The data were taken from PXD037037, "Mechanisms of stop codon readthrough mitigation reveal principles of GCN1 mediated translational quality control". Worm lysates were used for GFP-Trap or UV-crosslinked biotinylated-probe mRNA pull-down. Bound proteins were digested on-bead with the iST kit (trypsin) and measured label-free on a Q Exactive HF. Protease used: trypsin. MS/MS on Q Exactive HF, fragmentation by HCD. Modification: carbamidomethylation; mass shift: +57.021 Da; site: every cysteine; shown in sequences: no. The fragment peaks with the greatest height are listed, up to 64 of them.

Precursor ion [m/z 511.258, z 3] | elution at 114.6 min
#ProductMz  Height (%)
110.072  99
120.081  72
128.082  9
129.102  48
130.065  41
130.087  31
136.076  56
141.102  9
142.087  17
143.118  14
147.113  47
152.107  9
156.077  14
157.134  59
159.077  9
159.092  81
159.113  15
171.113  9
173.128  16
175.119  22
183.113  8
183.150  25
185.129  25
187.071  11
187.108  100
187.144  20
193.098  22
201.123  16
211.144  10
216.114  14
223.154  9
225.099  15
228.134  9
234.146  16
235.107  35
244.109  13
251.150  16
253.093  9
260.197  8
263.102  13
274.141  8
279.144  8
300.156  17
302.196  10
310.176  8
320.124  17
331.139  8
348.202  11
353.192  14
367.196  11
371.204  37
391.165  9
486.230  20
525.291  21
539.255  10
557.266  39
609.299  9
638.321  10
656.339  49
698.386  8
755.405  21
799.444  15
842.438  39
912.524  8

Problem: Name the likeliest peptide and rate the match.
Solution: LADFGWSVVADHSK
How sure: secure

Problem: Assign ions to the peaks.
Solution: 110.072 is imm(H) | 120.081 is imm(F) | 129.102 is y1-H2O | 130.087 is y1-NH3 | 143.118 is VA-CO internal | 147.113 is y1 | 157.134 is a2 | 159.077 is AD-CO internal | 159.092 is imm(W) | 159.113 is SV-CO internal | 171.113 is VA internal | 185.129 is b2 | 187.071 is AD internal | 187.108 is SV internal | 216.114 is GW-CO internal | 225.099 is HS internal | 234.146 is y2 | 235.107 is y4-NH3^2 | 244.109 is GW internal | 253.093 is DH internal | 263.102 is DF internal | 300.156 is b3 | 320.124 is DFG internal | 331.139 is GWS internal | 353.192 is y3-H2O | 371.204 is y3 | 486.230 is y4 | 539.255 is y5-H2O | 557.266 is y5 | 638.321 is y6-H2O | 656.339 is y6 | 755.405 is y7 | 842.438 is y8

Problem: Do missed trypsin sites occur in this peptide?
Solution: Zero.

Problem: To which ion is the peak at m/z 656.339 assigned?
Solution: You are looking at y6 at m/z 656.339, which corresponds to the last 6 residues (VADHSK), charge 1+.

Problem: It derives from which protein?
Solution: Aurora kinase (air-1, G5EDL3, Caenorhabditis elegans), residues 185 to 198.

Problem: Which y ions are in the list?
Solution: y1, y2, y3, y4, y5, y6, y7 and y8.